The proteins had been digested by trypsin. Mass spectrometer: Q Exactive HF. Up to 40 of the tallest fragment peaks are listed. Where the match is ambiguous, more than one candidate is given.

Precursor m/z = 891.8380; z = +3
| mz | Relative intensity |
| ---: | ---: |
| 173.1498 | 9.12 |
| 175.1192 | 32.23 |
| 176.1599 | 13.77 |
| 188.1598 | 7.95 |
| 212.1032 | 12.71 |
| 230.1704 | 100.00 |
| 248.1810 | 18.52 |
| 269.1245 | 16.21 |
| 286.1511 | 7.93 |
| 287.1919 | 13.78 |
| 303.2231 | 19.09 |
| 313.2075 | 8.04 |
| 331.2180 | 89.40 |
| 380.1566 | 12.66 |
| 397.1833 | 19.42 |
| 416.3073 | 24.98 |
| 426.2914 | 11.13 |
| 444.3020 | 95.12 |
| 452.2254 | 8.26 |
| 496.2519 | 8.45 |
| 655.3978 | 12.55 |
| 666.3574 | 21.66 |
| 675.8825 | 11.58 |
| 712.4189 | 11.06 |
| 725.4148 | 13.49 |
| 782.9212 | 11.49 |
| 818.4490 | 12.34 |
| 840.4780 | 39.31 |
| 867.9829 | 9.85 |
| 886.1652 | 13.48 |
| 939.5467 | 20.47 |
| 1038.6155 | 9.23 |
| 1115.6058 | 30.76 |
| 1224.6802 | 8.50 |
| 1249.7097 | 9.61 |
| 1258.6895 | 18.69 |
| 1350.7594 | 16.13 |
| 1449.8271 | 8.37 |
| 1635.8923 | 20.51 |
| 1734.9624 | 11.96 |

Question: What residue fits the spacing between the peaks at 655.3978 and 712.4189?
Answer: Between the peaks lies a gap of 57.0211, matching glycine (G), for which the residue mass is 57.0215.

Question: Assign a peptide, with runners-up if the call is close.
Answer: {"[TMT6plex]-TLPNGQVVGEVTK[TMT6plex]PETINYR": "99%"}

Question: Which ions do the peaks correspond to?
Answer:
| m/z | ion |
|---|---|
| 175.1192 | y1 |
| 212.1032 | internal PN |
| 230.1704 | tag ion |
| 269.1245 | internal PNG |
| 303.2231 | a1 |
| 331.2180 | b1 |
| 397.1833 | internal PNGQ |
| 416.3073 | a2 |
| 426.2914 | b2-H2O |
| 444.3020 | b2 |
| 452.2254 | y3 |
| 496.2519 | internal PNGQV |
| 655.3978 | b4 |
| 666.3574 | y5 |
| 675.8825 | y9 2+ |
| 712.4189 | b5 |
| 725.4148 | y10 2+ |
| 818.4490 | y12 2+ |
| 840.4780 | b6 |
| 867.9829 | y13 2+ |
| 886.1652 | parent-NH3 3+ |
| 939.5467 | b7 |
| 1038.6155 | b8 |
| 1115.6058 | y18 2+ |
| 1224.6802 | b10 |
| 1249.7097 | y8 |
| 1350.7594 | y9 |
| 1449.8271 | y10 |
| 1635.8923 | y12 |
| 1734.9624 | y13 |

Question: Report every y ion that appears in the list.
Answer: y1, y3, y5, y8, y9, y10, y12, y13 and y18.

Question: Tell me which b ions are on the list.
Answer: b1, b2, b4, b5, b6, b7, b8 and b10.

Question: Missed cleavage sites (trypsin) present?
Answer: The peptide contains none.

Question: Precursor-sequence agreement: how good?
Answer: The m/z should be 891.8374 in theory, so the error is +0.7 ppm.